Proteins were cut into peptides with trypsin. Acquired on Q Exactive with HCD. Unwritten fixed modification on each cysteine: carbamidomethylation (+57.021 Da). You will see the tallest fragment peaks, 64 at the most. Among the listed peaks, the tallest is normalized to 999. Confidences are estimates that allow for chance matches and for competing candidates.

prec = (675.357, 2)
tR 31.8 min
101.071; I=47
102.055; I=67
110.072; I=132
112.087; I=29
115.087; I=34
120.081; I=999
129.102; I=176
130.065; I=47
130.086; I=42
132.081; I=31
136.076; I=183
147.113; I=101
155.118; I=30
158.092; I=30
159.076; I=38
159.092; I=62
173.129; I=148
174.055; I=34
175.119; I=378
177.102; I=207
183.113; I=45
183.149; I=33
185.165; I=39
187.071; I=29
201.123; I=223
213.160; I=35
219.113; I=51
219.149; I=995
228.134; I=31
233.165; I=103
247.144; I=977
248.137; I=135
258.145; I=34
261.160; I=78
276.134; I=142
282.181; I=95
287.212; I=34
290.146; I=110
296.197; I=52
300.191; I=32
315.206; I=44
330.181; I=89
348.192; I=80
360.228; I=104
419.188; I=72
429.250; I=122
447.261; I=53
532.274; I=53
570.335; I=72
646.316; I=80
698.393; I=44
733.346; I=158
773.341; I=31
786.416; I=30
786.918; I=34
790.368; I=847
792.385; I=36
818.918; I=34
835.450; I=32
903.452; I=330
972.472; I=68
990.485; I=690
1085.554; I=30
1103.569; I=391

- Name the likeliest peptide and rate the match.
  VFLSLGSNIEDR - firm, 99%

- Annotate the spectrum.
  120.081 = immonium F, 219.149 = a2, 247.144 = b2, 790.368 = y7, 990.485 = y9, 1103.569 = y10, 175.119 = y1, 903.452 = y8, 201.123 = internal LS, 733.346 = y6, 173.129 = internal LS-CO, 429.250 = b4-H2O, 290.146 = y2, 360.228 = b3, 233.165 = internal FL-CO, 330.181 = internal FLS-H2O, 646.316 = y5, 348.192 = internal FLS, 261.160 = internal FL, 419.188 = y3, 972.472 = y9-H2O, 102.055 = immonium E, 532.274 = y4, 447.261 = b4, 183.113 = internal LS-H2O, 258.145 = internal SLG, 773.341 = y7-NH3, 228.134 = internal NI, 158.092 = y1-NH3, 1085.554 = y10-H2O, 112.087 = immonium R-NH3

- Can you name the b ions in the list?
  b2, b3 and b4.

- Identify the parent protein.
  2-amino-4-hydroxy-6-hydroxymethyldihydropteridine diphosphokinase (Cthe_2583, A3DIK4, Acetivibrio thermocellus), residues 5 to 16.

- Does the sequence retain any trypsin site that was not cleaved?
  No.

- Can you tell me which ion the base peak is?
  It is immonium F at m/z 120.081: the immonium ion of phenylalanine.